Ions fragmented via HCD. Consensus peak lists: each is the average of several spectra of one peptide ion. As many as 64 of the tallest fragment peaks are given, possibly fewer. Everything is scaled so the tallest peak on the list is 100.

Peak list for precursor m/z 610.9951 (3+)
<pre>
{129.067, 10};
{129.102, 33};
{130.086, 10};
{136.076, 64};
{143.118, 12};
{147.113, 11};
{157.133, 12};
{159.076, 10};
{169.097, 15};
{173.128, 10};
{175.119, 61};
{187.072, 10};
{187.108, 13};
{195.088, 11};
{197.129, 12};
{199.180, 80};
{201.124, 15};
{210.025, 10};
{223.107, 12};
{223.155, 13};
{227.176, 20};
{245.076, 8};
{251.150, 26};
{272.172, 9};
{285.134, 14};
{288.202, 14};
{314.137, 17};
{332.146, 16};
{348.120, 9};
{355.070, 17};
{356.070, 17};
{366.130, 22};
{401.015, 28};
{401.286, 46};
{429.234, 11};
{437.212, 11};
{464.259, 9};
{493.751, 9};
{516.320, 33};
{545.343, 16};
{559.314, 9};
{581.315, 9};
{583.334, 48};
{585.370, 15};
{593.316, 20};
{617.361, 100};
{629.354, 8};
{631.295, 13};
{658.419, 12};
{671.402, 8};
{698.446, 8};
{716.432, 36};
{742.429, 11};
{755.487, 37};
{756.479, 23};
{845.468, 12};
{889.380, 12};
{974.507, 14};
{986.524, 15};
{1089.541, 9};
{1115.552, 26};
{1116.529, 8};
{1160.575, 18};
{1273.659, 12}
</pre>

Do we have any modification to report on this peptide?
Yes, the peptide is modified: deamidation on Q10.

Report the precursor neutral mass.
The value is 1829.963 Da, the product of (m/z − 1.00728) and 3.

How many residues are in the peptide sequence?
16 amino acid residues.

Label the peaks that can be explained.
175.119 y1; 288.202 y2; 401.286 y3; 516.320 y4; 617.361 y5; 716.432 y6; 845.468 y7; 974.507 y8; 1089.541 y9; 1160.575 y10; 1273.659 y11; 227.176 b2; 671.402 b6; 742.429 b7; 429.234 b8++; 986.524 b9; 493.751 b9++; 1115.552 b10; 199.180 a2; 159.076 AD-CO internal; 173.128 VT-CO internal; 187.072 AD internal; 195.088 GH internal; 201.124 VT internal; 223.155 HI-CO internal; 245.076 DE internal; 251.150 HI internal; 332.146 GHH internal; 437.212 HIAD internal

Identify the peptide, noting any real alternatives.
LIGHHIADEQ[+0.9840]VTDILR
How sure: 99%
Next best: none

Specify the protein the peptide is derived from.
Phenylalanine--tRNA ligase beta subunit (pheT, P07395), residues 416 to 431.